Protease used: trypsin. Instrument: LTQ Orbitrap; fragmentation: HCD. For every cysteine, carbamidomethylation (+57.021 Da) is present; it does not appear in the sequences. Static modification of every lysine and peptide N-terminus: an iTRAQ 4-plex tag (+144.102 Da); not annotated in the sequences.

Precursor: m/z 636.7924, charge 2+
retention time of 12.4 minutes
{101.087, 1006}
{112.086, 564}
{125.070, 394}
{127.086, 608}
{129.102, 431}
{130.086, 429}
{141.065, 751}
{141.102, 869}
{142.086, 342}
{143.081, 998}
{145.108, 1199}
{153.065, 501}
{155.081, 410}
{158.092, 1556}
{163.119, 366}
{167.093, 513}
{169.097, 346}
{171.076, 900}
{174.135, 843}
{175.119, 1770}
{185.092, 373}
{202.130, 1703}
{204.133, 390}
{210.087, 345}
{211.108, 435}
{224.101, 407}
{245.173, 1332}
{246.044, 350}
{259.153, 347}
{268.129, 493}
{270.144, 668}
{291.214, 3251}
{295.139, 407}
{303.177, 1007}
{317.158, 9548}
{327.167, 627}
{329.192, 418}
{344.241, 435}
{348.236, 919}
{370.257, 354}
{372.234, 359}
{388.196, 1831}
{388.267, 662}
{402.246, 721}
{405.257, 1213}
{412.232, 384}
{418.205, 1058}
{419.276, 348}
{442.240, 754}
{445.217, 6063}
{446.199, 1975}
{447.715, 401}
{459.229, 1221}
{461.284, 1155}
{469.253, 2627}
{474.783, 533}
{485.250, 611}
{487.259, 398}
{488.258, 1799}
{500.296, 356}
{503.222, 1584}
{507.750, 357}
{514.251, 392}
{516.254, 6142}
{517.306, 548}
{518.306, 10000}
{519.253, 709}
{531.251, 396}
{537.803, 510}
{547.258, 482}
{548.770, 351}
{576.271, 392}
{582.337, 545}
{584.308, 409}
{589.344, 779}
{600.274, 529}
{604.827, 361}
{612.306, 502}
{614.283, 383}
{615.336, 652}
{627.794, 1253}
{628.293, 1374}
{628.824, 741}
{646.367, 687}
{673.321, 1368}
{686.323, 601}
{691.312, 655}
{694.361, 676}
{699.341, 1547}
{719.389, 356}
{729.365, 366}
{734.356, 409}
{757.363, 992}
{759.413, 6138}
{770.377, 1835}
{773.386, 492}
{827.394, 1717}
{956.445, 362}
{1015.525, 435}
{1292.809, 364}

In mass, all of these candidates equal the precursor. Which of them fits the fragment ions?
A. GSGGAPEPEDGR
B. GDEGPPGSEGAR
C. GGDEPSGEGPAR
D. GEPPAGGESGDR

B (GDEGPPGSEGAR).

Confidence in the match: 90%
Fragment matches:
112.09 Imm-R-NH3
145.11 tag ion
158.09 y1-NH3
174.14 a1
175.12 y1
202.13 b1
303.18 y3
317.16 b2
418.21 a3
446.20 b3
503.22 b4
519.25 y5
576.27 y6
600.27 b5
627.79 p-H2O^2
628.29 p-NH3^2
673.32 y7
770.38 y8
827.39 y9
956.45 y10